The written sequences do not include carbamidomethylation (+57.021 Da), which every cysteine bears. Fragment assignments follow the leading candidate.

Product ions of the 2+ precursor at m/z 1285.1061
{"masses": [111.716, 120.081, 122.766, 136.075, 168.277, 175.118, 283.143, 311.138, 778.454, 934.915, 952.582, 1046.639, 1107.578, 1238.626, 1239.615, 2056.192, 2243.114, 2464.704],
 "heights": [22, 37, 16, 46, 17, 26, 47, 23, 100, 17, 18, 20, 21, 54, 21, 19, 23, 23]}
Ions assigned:
mz,ion
175.118,y_1
778.454,y_6
1107.578,y_9
1238.626,y_10
311.138,b_2
283.143,a_2
120.081,imm F
136.075,imm Y
Likeliest peptide: FYTEEGNYDLVMNNTPVFFIR (0.90)
Chemical formula: C119H169N27O35S; Mass error: -0.7 ppm; Backbone bonds with an ion: 5 of 20; Neutral mass: 2568.198 Da; Order not fixed by the main ion series: F1-Y2, T3-V11, N13-T15, P16-I20

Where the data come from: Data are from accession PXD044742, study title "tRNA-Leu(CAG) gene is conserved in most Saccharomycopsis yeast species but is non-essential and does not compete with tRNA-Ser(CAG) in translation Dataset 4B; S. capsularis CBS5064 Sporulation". The sample was taken from Saccharomycopsis capsularis. The study asks whether the conserved tRNA-Leu(CAG) gene of Saccharomycopsis yeasts causes CUG codons to be read as leucine as well as serine, particularly in meiosis and sporulation genes. This dataset holds shotgun proteomics of sporulating Saccharomycopsis capsularis strain CBS 5064 cultures, searched for CUG-site amino acid identity. Conditions of this sample: strain: CBS 5064; material: cells; treatment: sporulation conditions; medium: YM agar; time: 24 days at 25 °C. Digestion enzyme: trypsin. Instrument | Q Exactive. These are deconvoluted peaks, so an ion of higher charge, the precursor included, can appear at its 1+ m/z.